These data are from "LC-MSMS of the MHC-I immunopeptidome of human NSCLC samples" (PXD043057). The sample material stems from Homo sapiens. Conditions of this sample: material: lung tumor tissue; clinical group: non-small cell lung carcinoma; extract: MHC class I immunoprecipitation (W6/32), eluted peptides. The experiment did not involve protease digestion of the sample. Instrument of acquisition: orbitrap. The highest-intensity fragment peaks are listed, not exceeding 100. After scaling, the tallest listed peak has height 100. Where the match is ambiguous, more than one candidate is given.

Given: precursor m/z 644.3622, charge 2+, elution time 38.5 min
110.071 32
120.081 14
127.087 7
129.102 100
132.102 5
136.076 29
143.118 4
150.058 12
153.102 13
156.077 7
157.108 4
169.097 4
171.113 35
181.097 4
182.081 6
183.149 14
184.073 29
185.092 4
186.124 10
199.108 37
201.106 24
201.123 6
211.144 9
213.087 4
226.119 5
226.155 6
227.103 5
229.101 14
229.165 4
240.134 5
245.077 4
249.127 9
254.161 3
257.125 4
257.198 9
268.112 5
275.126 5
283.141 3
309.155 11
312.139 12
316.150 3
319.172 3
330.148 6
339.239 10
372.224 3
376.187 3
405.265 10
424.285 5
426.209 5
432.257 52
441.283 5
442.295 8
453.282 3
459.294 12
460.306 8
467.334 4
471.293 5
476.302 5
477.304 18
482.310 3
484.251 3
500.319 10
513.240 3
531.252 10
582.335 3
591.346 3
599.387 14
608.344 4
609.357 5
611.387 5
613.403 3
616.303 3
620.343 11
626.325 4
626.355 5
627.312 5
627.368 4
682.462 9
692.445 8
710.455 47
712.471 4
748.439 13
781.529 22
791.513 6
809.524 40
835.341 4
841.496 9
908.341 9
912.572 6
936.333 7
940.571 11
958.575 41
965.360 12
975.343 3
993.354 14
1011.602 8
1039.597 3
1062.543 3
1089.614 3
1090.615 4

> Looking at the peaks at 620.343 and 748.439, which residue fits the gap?
For a gap of 128.096, the match is lysine (K), with residue mass 128.095.

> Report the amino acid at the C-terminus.
M, that is, methionine.

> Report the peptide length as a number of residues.
Residues: 12.

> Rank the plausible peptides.
TPMPIKKGSVVM
Assignment confidence: 99%

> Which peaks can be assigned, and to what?
y9+: 958.58
b2+: 199.11
a2+: 171.11
y7+: 748.44
y1+: 150.06
b3-H2O+: 312.14
y6+: 620.34
y9-H2O+: 940.57
y2+: 249.13
a10+: 1011.60
b3+: 330.15
b2-H2O+: 181.10
y10+ iso1: 1090.62
y10+: 1089.61
b10+: 1039.60